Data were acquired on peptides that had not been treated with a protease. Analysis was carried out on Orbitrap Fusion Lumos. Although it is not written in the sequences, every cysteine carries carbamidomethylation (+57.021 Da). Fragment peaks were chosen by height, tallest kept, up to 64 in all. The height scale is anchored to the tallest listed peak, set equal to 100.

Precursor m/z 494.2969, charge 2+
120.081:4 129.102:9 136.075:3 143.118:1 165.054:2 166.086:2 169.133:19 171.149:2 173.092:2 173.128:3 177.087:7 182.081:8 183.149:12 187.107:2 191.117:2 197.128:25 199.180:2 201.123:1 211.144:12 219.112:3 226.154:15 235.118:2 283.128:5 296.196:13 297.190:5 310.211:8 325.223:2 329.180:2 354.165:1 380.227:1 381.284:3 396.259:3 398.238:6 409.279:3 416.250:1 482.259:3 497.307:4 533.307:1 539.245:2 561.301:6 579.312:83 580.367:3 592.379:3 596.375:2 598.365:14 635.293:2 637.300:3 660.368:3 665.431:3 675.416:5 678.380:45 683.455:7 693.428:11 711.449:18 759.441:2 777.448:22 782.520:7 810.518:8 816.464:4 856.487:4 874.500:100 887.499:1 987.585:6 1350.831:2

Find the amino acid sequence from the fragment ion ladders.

Charge 2+ and m/z 494.2969 put the neutral mass of the precursor at 986.579 Da.

y-ion series, C-terminus onward, starting at 19.018 (water plus a proton):
y1 182.081: +163.063 = Y
y2 283.128: +101.047 = T
y3 354.165: +71.037 = A
y4 482.259: +128.094 = K
y5 579.312: +97.053 = P
y6 678.380: +99.068 = V
y7 777.448: +99.068 = V
y8 874.500: +97.052 = P
The whole peptide (MH+) lies 113.09 above the last y ion, matching L/I

b ions, from the N-terminus, starting at a proton (1.007):
b2 211.144: +210.137 = a gap that could be L/I + P
b3 310.211: +99.067 = V
b4 409.279: +99.068 = V

The peptide matched here is LPVVPKATY; its mass is calculated as 986.580 Da. The steps do not tell L from I, so the letters chosen there are not shown by the ladders.

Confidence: 99%
Matched peaks: 874.500 [y8] | 579.312 [y5] | 678.380 [y6] | 197.128 [int. PV] | 777.448 [y7] | 169.133 [int. PV-CO] | 226.154 [int. PK] | 296.196 [int. PVV] | 211.144 [b2] | 183.149 [a2] | 182.081 [y1] | 310.211 [b3] | 561.301 [y5-H2O] | 398.238 [int. PKAT] | 987.585 [prec] | 297.190 [int. PKA] | 283.128 [y2] | 856.487 [y8-H2O] | 136.075 [immonium Y] | 592.379 [int. PVVPKA] | 396.259 [int. VPKA] | 381.284 [a4] | 482.259 [y4] | 409.279 [b4] | 660.368 [y6-H2O] | 759.441 [y7-H2O] | 325.223 [int. VPK] | 173.092 [int. AT] | 354.165 [y3]